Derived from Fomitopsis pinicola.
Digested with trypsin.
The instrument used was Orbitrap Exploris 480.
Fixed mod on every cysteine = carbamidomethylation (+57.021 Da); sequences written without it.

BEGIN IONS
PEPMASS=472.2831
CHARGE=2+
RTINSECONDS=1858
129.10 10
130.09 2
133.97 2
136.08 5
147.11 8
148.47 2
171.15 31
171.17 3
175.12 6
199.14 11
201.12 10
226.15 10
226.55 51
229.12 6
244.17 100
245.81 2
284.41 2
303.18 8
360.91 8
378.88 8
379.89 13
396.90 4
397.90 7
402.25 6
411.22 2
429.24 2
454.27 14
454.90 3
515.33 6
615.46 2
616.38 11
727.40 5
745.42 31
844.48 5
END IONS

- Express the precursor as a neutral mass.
  By the relation M = (m/z − 1.00728) × 2, M is 942.552 Da.

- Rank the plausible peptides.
  #1 VVETLVGAR [0.99]

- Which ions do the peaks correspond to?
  [(171.15, "a(2)"), (745.42, "y(7)"), (616.38, "y(6)"), (199.14, "b(2)"), (303.18, "y(3)"), (515.33, "y(5)"), (402.25, "y(4)"), (175.12, "y(1)"), (844.48, "y(8)"), (727.40, "y(7)-H2O"), (411.22, "b(4)-H2O"), (429.24, "b(4)")]

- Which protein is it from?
  Galactokinase (DAEQUDRAFT_812871, A0A165NX45, Daedalea quercina), residues 298 to 306 (not unique: other genes encoding it, 1).